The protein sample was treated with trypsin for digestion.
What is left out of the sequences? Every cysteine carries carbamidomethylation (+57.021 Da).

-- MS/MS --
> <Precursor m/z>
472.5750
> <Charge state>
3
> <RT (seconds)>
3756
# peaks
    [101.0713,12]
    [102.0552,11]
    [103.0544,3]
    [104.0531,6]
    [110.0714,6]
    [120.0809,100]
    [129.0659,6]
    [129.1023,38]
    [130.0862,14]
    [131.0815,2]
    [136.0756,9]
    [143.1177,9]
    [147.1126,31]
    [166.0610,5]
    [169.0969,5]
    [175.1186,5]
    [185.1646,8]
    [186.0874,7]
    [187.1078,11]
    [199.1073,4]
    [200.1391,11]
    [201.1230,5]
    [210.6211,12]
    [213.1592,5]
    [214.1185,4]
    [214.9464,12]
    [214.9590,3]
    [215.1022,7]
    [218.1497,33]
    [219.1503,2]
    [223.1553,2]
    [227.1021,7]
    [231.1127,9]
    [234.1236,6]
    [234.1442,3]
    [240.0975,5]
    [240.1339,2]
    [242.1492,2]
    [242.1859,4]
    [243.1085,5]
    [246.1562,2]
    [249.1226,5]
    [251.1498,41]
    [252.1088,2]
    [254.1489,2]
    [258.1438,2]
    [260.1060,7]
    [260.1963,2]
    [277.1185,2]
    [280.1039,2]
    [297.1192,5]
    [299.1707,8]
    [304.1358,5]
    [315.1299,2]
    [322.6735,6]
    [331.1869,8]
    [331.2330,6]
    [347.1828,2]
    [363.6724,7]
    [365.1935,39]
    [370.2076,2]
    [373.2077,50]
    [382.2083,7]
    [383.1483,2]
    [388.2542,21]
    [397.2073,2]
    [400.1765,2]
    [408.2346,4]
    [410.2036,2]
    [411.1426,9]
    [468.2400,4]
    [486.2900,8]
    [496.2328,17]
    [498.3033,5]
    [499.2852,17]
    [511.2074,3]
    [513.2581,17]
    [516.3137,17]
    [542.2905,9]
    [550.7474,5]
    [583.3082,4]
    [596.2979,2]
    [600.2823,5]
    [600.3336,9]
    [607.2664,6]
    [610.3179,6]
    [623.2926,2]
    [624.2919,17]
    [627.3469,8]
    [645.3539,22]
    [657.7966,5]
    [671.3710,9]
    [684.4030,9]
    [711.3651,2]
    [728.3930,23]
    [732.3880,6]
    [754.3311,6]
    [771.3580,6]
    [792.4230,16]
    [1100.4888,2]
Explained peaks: 147.1126 y1; 218.1497 y2; 331.2330 y3; 388.2542 y4; 516.3137 y5; 645.3539 y6; 792.4230 y7; 251.1498 b2; 365.1935 b3; 496.2328 b4; 624.2919 b5; 771.3580 b6; 129.1023 y1-H2O; 130.0862 y1-NH3; 200.1391 y2-H2O; 201.1230 y2-NH3; 499.2852 y5-NH3; 627.3469 y6-H2O; 347.1828 b3-H2O; 607.2664 b5-NH3; 304.1358 b5-NH3^2; 754.3311 b6-NH3; 223.1553 a2; 468.2400 a4; 596.2979 a5; 186.0874 internal-QG; 242.1492 internal-GIA; 249.1226 internal-FE-CO; 252.1088 internal-HN; 260.1060 internal-MQ; 277.1185 internal-FE; 297.1192 internal-EQG-H2O; 299.1707 internal-QGI; 315.1299 internal-EQG; 370.2076 internal-QGIA; 383.1483 internal-HNM; 511.2074 internal-HNMQ; 101.0713 imm(Q); 102.0552 imm(E); 104.0531 imm(M); 110.0714 imm(H); 120.0809 imm(F); 219.1503 y2 isotope
Putative peptide: LHNMQFEQGIAK 99%
Formula: C62H98N18O18S
Calculated monoisotopic mass: 1414.7027 Da
Precursor neutral mass: 1414.703 Da